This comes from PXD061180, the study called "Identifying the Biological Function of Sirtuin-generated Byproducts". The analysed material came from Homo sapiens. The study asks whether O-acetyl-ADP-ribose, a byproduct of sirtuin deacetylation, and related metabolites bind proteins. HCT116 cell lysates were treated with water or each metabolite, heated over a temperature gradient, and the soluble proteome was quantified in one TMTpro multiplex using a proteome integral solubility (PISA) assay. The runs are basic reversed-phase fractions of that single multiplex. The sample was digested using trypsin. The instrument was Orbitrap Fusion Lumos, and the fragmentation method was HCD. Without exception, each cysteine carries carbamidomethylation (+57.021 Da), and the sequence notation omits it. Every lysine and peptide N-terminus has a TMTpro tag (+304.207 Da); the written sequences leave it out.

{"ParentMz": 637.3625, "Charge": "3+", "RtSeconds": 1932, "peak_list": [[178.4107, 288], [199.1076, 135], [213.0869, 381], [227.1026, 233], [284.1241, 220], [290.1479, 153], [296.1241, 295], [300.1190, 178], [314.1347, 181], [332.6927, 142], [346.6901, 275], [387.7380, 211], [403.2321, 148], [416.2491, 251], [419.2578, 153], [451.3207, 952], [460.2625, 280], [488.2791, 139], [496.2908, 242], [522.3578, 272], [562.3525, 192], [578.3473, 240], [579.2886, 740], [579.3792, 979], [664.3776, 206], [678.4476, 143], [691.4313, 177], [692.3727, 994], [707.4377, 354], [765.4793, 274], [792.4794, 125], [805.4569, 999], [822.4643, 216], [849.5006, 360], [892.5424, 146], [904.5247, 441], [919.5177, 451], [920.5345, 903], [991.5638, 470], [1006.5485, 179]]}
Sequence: NCIIVSPDAGGAK (99%)
Theoretical neutral mass: 1909.0588 Da
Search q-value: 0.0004
Neutral mass: 1909.066 Da
Ions assigned: 213.0869 int(PD), 284.1241 int(PDA), 300.1190 int(SPD), 419.2578 b(1), 451.3207 y(1), 460.2625 y(7)^2, 522.3578 y(2), 562.3525 y(3)-17, 579.2886 b(2), 579.3792 y(3), 664.3776 a(3), 692.3727 b(3), 707.4377 y(5), 805.4569 b(4), 822.4643 y(6), 904.5247 b(5), 919.5177 y(7), 991.5638 b(6), 1006.5485 y(8)